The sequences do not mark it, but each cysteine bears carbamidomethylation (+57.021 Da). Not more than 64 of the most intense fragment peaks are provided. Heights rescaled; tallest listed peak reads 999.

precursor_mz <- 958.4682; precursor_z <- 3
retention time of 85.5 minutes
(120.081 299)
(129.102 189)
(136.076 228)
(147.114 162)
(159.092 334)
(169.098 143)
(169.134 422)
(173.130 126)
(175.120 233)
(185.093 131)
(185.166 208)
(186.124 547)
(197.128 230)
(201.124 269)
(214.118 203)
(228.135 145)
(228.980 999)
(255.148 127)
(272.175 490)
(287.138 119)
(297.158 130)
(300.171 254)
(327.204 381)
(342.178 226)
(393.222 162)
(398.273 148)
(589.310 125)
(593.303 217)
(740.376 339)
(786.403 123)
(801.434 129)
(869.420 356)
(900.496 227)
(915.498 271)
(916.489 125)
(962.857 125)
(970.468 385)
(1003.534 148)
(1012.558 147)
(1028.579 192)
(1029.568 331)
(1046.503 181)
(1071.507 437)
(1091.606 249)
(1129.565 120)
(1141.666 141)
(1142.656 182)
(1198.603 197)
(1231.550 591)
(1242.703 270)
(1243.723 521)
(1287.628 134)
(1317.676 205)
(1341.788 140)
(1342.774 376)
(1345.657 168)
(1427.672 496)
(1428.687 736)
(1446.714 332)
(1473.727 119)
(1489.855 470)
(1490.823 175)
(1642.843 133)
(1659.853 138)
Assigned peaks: [(175.120, "y1 +R"), (393.222, "y3 +FA"), (593.303, "y5 +AE"), (297.158, "y5^2+"), (740.376, "y6 +F"), (869.420, "y7 +E"), (970.468, "y8 +T"), (1071.507, "y9 +T"), (1231.550, "y10 +C"), (1427.672, "y12 +PV"), (1287.628, "y22^2+"), (300.171, "b2 +WL"), (915.498, "b7"), (1012.558, "b8 +P"), (1198.603, "b10 +AD"), (1345.657, "b11 +F"), (1446.714, "b12 +T"), (1642.843, "b14 +PV"), (1428.687, "b12-H2O"), (272.175, "a2"), (1317.676, "a11"), (169.098, "internal-PA"), (169.134, "internal-PV-CO"), (197.128, "internal-PV"), (120.081, "immonium F"), (159.092, "immonium W")]
Suggested sequence: WLFLFAHPADFTPVCTTEFAEFAR, 90%
Error: +5.0 ppm
Intensity explained: 47%
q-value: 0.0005
Residues whose order the peaks leave open: W1-L2, F3-H7, A9-D10, P13-V14, A20-E21, F22-A23

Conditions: The sample: organism: Metallosphaera javensis; material: whole cells; treatment: none (host monoculture). The sample was digested using trypsin. Fragmentation: HCD; instrument: Orbitrap Exploris 480.